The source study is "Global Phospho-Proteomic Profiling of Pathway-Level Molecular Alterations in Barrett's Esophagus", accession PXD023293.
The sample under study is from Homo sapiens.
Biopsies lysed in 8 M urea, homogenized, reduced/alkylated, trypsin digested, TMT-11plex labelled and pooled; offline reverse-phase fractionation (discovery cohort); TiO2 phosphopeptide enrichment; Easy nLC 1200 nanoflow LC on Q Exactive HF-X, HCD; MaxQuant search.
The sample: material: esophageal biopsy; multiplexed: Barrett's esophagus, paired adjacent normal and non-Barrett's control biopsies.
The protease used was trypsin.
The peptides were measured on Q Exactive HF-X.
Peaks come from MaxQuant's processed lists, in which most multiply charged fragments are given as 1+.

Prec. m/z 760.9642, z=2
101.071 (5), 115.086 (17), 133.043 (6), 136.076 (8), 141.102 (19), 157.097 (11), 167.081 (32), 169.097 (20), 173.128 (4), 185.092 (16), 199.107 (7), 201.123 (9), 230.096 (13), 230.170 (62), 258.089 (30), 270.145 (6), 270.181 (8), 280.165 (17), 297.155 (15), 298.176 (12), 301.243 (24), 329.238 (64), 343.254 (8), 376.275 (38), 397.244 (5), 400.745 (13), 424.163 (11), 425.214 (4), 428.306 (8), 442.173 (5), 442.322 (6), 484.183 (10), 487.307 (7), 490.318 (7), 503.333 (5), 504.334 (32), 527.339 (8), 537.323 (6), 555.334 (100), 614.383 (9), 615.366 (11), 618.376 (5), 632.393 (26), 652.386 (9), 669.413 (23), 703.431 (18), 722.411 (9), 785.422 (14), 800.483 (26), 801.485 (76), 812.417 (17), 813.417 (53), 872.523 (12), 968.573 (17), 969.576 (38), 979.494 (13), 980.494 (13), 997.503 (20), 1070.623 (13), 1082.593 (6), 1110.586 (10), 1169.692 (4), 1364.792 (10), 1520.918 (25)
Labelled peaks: 376.275 [y1 +K[+229.1629]] | 490.318 [y3 +GG] | 618.376 [y4 +Q] | 329.238 [b1 +[+229.1629]-V] | 428.306 [b2 +V] | 1070.623 [b8-H2O] | 301.243 [a1] | 1520.918 [precursor] | 101.071 [immonium Q] | 230.170 [intact tag]
Possible sequences: {"[+229.1629]-VVFNTLQGGK[+229.1629]": 0.90}
Modifications: a TMT 6/10/11-plex tag on the N-terminus and a TMT 6/10/11-plex tag on K10; Theoretical neutral mass: 1519.9128 Da; Error: +0.7 ppm; Intensity explained: 22%; Bond coverage: 5 of 9; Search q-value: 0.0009; Protein's organism: Homo sapiens; Measured neutral mass: 1519.914 Da